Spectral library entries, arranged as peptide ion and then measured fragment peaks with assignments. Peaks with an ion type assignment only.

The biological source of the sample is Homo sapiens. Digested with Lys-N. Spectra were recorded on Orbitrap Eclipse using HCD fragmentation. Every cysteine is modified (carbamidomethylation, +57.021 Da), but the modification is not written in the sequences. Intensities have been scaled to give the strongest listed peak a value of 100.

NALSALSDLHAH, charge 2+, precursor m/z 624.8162
1063.552 ... 18 y10;
950.465 ... 77 y9;
932.463 ... 17 y9-18;
863.439 ... 34 y8;
792.399 ... 62 y7;
679.312 ... 100 y6;
592.285 ... 16 y5;
477.257 ... 36 y4;
453.207 ... 22 int. SDLH;
396.703 ... 13 y7^2;
364.172 ... 33 y3;
227.114 ... 34 y2;
209.103 ... 27 y2-18;
186.088 ... 27 b2;
158.092 ... 15 a2;
156.077 ... 41 y1
Confidence in the match: probable

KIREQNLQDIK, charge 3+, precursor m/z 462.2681
1125.619 ... 8 b9;
1108.566 ... 7 b9-17;
882.511 ... 11 b7;
865.474 ... 8 b7-17;
769.432 ... 16 b6;
752.410 ... 22 b6-17;
655.396 ... 6 b5;
628.847 ... 42 y10^2;
619.838 ... 7 b10^2;
572.309 ... 15 y9^2;
563.303 ... 53 b9^2;
554.790 ... 36 b9-17^2;
505.790 ... 7 b8^2;
503.284 ... 11 y4;
497.280 ... 7 b8-17^2;
456.925 ... 18 parent-17^3 isotope;
456.594 ... 18 parent-17^3;
441.762 ... 19 b7^2;
433.247 ... 13 b7-17^2;
385.213 ... 8 b6^2;
376.706 ... 21 b6-17^2;
375.225 ... 8 y3;
357.175 ... 15 int. LQD;
260.196 ... 79 y2;
242.184 ... 8 b2;
147.112 ... 71 y1;
130.086 ... 40 y1-17;
129.102 ... 100 y1-18
Confidence in the match: secure